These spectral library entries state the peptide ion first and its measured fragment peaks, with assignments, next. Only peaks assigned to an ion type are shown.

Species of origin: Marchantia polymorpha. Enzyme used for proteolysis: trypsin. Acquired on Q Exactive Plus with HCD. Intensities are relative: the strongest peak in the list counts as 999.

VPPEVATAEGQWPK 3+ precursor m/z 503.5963
BEGIN PEAKS
102.055:330 (immonium E)
129.102:127 (y1-H2O)
130.086:112 (y1-NH3)
147.112:271 (y1)
159.091:292 (immonium W)
169.133:300 (a2)
197.128:293 (b2)
226.154:147 (y2-H2O)
244.165:999 (y2)
297.119:86 (int EGQ-H2O)
300.155:176 (int EVA)
315.127:143 (int EGQ)
324.154:196 (int PPE)
326.169:129 (int PEV)
395.227:100 (a4)
423.223:506 (b4)
430.244:321 (y3)
494.258:321 (int PPEVA)
522.291:313 (b5)
565.332:121 (a6)
593.327:317 (b6)
595.303:81 (int PPEVAT)
615.323:681 (y5)
647.821:93 (y12-H2O 2+)
648.328:108 (y12-H2O 2+ isotope)
676.366:286 (b7-H2O)
694.374:100 (b7)
696.349:90 (y13-H2O 2+)
726.357:163 (y6-H2O)
744.365:597 (y6)
765.415:151 (b8)
815.402:332 (y7)
916.451:118 (y8)
END PEAKS
ID confidence: secure, 99%

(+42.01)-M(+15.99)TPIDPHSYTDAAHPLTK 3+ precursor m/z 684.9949
BEGIN PEAKS
110.071:171 (immonium H)
129.102:62 (y1-H2O)
136.075:53 (immonium Y)
162.058:70 (a1)
171.112:43 (int TP-CO)
183.149:91 (int PI-CO)
190.053:999 (b1)
199.108:63 (int TP)
207.123:44 (int PH-CO)
211.143:62 (int PI)
227.102:78 (b2-CH4SO)
235.119:309 (int PH)
248.160:95 (y2)
291.100:134 (b2)
312.191:42 (int TPI)
322.150:39 (int PHS)
326.170:160 (int PID)
370.140:56 (b3-H2O)
427.218:112 (int TPID)
458.296:423 (y4)
588.296:121 (y16 3+)
595.354:61 (y5)
598.253:160 (b5-H2O)
621.976:47 (y17 3+)
662.325:42 (y12-NH3 2+)
670.831:147 (y12 2+)
710.353:161 (y13-H2O 2+)
719.357:595 (y13 2+)
737.427:67 (y7)
776.874:55 (y14 2+)
833.409:55 (y15 2+)
852.453:59 (y8)
872.927:39 (y16-H2O 2+)
881.941:257 (y16 2+)
932.464:181 (y17 2+)
953.505:97 (y9)
1116.574:95 (y10)
1185.576:42 (y11-H2O)
1203.599:175 (y11)
1437.712:65 (y13)
END PEAKS
ID confidence: secure, 99%

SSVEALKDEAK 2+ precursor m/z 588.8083
BEGIN PEAKS
102.055:201 (immonium E)
129.102:765 (y1-H2O)
130.086:373 (y1-NH3)
147.076:461 (a2)
147.113:972 (y1)
157.060:119 (b2-H2O)
159.112:96 (int SV-CO)
173.092:199 (int EA-CO)
175.071:503 (b2)
185.128:131 (int AL)
187.107:184 (int SV)
200.140:147 (y2-H2O)
201.086:125 (int EA)
201.123:266 (y2-NH3)
218.150:803 (y2)
229.118:371 (int VE)
242.185:96 (int LK)
256.128:865 (b3-H2O)
274.140:142 (b3)
300.155:185 (int VEA)
329.182:219 (y3-H2O)
347.191:227 (y3)
385.166:94 (b4-H2O)
387.720:131 (y7 2+)
403.183:158 (b4)
443.237:197 (y8-H2O 2+)
452.240:270 (y8 2+)
456.206:163 (b5-H2O)
462.217:409 (y4)
474.217:251 (b5)
501.777:701 (y9 2+)
545.294:462 (y10 2+)
579.797:242 (precursor-H2O 2+)
703.400:535 (y6)
774.434:999 (y7)
830.424:136 (b8)
885.463:218 (y8-H2O)
903.476:987 (y8)
959.464:201 (b9)
1002.552:298 (y9)
END PEAKS
ID confidence: secure, 99%

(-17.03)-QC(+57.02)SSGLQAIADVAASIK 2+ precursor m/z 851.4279
BEGIN PEAKS
101.071:63 (immonium Q)
129.102:71 (y1-H2O)
147.112:167 (y1)
171.112:52 (int GL)
242.148:53 (int LQ)
244.073:67 (a2)
260.194:95 (y2)
272.067:166 (b2)
299.170:75 (int GLQ)
313.185:80 (int LQA)
347.227:204 (y3)
359.099:267 (b3)
418.266:181 (y4)
428.122:177 (b4-H2O)
446.130:91 (b4)
485.142:999 (b5-H2O)
489.300:241 (y5)
503.153:483 (b5)
534.801:96 (y11-H2O 2+)
588.242:99 (a6)
588.368:131 (y6)
616.235:377 (b6)
703.395:211 (y7)
744.293:147 (b7)
774.429:901 (y8)
815.325:573 (b8)
842.422:89 (precursor-H2O 2+)
887.516:630 (y9)
928.406:107 (b9)
958.550:800 (y10)
1068.591:75 (y11-H2O)
1069.577:229 (y11-NH3)
1086.609:682 (y11)
1199.681:68 (y12)
1256.699:161 (y13)
END PEAKS
ID confidence: secure, 99%

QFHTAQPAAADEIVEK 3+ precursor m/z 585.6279
BEGIN PEAKS
101.071:359 (a1)
110.071:93 (immonium H)
120.081:75 (immonium F)
129.102:163 (y1-H2O)
130.086:85 (y1-NH3)
141.102:240 (int PA-CO)
147.112:207 (y1)
169.097:278 (int PA)
240.133:163 (int PAA)
245.076:91 (int DE)
258.145:127 (y2-H2O)
276.155:195 (y2)
316.113:108 (int ADE)
348.164:217 (b6-H2O 2+)
348.660:118 (b6-NH3 2+)
357.171:379 (b6 2+)
358.160:95 (int DEI)
375.222:294 (y3)
387.149:160 (int AADE)
396.690:101 (b7-H2O 2+)
397.184:117 (b7-NH3 2+)
405.697:407 (b7 2+)
413.190:110 (b3)
426.195:72 (int PAAAD)
429.196:83 (int ADEI)
438.209:108 (int HTAQ)
441.216:219 (b8 2+)
476.735:70 (b9 2+)
488.307:140 (y4)
497.214:86 (b4-NH3)
521.773:351 (y10 2+)
567.265:180 (b5-H2O)
568.250:150 (b5-NH3)
617.349:192 (y5)
695.323:223 (b6-H2O)
696.310:301 (b6-NH3)
713.335:889 (b6)
732.374:341 (y6)
803.412:520 (y7)
874.448:999 (y8)
945.489:244 (y9)
1042.539:264 (y10)
END PEAKS
ID confidence: secure, 99%

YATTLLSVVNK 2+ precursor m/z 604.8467
BEGIN PEAKS
129.102:189 (y1-H2O)
130.086:98 (y1-NH3)
136.075:999 (immonium Y)
147.112:161 (y1)
173.091:53 (int AT)
175.107:56 (int TT-CO)
183.112:56 (int LS-H2O)
185.092:143 (int TT-H2O)
187.144:130 (int TL-CO)
197.128:69 (int TL-H2O)
201.123:186 (int LS)
203.102:100 (int TT)
207.112:762 (a2)
215.139:126 (int TL)
235.107:585 (b2)
261.155:358 (y2)
318.145:74 (b3-H2O)
336.154:97 (b3)
360.223:220 (y3)
419.191:111 (b4-H2O)
459.292:114 (y4)
478.790:54 (y9-H2O 2+)
514.309:86 (y10-H2O 2+)
532.275:53 (b5-H2O)
546.324:382 (y5)
595.838:70 (precursor-H2O 2+)
659.408:541 (y6)
772.491:344 (y7)
873.538:269 (y8)
974.584:448 (y9)
1045.628:114 (y10)
END PEAKS
ID confidence: secure, 99%